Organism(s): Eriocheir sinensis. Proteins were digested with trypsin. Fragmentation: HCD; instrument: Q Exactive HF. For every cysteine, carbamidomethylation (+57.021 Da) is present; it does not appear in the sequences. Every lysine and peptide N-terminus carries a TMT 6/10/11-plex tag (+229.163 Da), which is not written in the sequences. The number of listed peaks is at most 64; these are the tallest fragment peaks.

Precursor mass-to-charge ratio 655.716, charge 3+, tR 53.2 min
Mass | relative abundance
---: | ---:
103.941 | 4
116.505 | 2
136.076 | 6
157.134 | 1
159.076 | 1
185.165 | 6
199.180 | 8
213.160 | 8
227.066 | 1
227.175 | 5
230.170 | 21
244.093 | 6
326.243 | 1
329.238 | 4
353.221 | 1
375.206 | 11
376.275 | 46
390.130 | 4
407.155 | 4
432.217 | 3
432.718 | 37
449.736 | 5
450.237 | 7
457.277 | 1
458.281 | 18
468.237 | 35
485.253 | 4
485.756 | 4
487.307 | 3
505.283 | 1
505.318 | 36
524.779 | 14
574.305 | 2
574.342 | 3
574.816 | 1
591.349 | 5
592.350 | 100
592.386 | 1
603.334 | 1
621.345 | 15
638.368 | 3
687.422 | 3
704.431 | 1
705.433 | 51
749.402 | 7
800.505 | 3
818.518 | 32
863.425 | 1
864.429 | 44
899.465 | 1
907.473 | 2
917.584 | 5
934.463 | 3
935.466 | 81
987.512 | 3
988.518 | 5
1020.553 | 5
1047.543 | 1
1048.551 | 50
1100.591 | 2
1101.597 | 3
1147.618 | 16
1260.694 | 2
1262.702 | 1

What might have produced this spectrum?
{"VEYQDALVLLSEK": "99%"}

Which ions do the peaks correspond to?
136.076 = imm(Y), 185.165 = internal LV-CO, 199.180 = internal LL-CO, 213.160 = internal LV, 227.175 = internal LL, 230.170 = intact tag, 244.093 = internal QD, 326.243 = internal LVL, 329.238 = b1, 353.221 = y4 2+, 376.275 = y1, 407.155 = internal YQD, 458.281 = b2, 487.307 = y2-H2O, 505.318 = y2, 574.342 = y3-H2O, 592.350 = y3, 603.334 = b3-H2O, 621.345 = b3, 687.422 = y4-H2O, 705.433 = y4, 749.402 = b4, 800.505 = y5-H2O, 818.518 = y5, 864.429 = b5, 907.473 = a6, 917.584 = y6, 935.466 = b6, 1020.553 = a7, 1048.551 = b7, 1147.618 = b8, 1260.694 = b9

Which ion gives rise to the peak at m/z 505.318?
The peak at m/z 505.318 is y2: the last 2 residues (EK), charge 1+.

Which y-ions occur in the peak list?
y1, y2, y3, y4, y5 and y6.

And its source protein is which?
Heat shock protein 60 (HSP60, A0A0H4ADE0), residues 236 to 248.

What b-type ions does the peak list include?
b1, b2, b3, b4, b5, b6, b7, b8 and b9.